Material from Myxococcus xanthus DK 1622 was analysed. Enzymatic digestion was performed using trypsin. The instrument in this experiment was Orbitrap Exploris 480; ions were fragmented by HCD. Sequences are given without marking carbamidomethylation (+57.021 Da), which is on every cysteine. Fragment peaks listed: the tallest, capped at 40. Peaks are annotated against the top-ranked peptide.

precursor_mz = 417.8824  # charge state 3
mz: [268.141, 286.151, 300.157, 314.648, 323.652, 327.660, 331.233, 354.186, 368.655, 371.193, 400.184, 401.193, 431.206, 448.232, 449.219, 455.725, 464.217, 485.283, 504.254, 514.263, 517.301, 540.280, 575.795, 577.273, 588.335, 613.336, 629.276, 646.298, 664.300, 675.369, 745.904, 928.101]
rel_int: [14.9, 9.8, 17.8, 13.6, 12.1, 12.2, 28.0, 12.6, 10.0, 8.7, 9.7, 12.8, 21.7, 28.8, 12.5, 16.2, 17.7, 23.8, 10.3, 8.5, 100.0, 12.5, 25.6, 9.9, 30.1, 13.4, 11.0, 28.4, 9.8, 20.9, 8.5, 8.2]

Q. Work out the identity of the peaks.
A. y5 at 517.301 | y6 at 588.335 | internal-RYQ at 448.232 | b5-H2O at 646.298 | y3 at 331.233 | b3-H2O at 431.206 | y7 at 675.369 | internal-GEL at 300.157 | b2-H2O at 268.141 | b3 at 449.219 | b5-H2O++ at 323.652 | b4 at 577.273 | b2 at 286.151 | b5 at 664.300 | internal-AGEL at 371.193

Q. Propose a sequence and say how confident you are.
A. ERYQSAGELAK (prob. 0.99)